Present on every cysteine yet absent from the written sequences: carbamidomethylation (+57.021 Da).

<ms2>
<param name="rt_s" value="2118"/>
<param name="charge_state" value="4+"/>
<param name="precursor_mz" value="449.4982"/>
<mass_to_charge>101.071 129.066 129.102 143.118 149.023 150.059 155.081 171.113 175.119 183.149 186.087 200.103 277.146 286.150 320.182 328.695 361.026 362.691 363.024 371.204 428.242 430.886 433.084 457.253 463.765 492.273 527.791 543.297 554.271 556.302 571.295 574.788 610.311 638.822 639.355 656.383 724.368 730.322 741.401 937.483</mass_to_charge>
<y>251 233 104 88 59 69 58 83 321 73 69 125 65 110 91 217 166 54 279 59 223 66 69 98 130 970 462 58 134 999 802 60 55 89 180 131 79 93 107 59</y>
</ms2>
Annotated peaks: y_1 +R at 175.119, y_5 at 656.383, y_5++ at 328.695, y_7++ +AQ at 428.242, y_8++ +A at 463.765, y_9++ +G at 492.273, y_10++ +A at 527.791, y_11++ +G at 556.302, b_4 at 457.253, b_5 +N at 571.295, b_5++ at 286.150, b_7 +LG at 741.401, b_7++ at 371.204, y_5-NH3 at 639.355, y_5-NH3++ at 320.182, b_5-NH3 at 554.271, b_5-H2O++ at 277.146, b_7-NH3 at 724.368, b_7-NH3++ at 362.691, b_13-NH3++ at 610.311, a_1 at 101.071, a_5 at 543.297, int(GA) at 129.066, int(LG-CO) at 143.118, int(LG) at 171.113, int(AN) at 186.087, int(AQ) at 200.103
Rank 1: QRTANLGAGAAQPLRDR (confidence 0.99)
PTMs: none; Formula: C73H127N29O24; Monoisotopic mass: 1793.9609 Da; Precursor error: +1.6 ppm; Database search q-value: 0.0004; Protein: Apolipoprotein E (Apoe, P08226); Protein positions: 200-216; Species: Mus musculus; Precursor neutral mass: 1793.964 Da

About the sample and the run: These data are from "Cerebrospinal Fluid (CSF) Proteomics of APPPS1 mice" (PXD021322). Sample from Mus musculus. Conditions of this sample: material: cerebrospinal fluid; time: adult. Protease used: trypsin. Mass spectrometer: Q Exactive. Fragmentation method: HCD.